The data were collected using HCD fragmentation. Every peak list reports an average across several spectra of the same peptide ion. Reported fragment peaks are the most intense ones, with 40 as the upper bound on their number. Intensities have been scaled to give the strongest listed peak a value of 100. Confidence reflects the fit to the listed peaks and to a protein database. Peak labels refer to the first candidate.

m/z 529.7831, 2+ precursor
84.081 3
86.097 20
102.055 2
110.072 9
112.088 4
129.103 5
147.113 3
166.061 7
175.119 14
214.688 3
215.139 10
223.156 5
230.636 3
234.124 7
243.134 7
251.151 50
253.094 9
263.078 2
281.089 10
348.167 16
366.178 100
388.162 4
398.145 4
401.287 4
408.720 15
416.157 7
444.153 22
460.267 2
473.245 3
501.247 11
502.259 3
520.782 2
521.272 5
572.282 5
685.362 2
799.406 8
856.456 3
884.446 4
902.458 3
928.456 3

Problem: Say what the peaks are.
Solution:
ion	m/z
Imm-L/I	86.097
y6^2	408.720
y1	175.119
a2	215.139
y6-17	799.406
b2	243.134
precursor-17^2	521.272
y4-17	572.282
Imm-R-17	112.088
b7	884.446
y7^2	473.245
y7-17	928.456
a7	856.456
y5-17	685.362
precursor-18^2	520.782
y3	460.267
Imm-E	102.055

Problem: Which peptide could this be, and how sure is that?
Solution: LENIERER
Certainty: secure, 99%

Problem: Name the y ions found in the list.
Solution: y1, y3, y6 and y7.

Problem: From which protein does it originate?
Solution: tRNA uridine 5-carboxymethylaminomethyl modification enzyme MnmG (mnmG, P0A6U3), residues 470 to 477.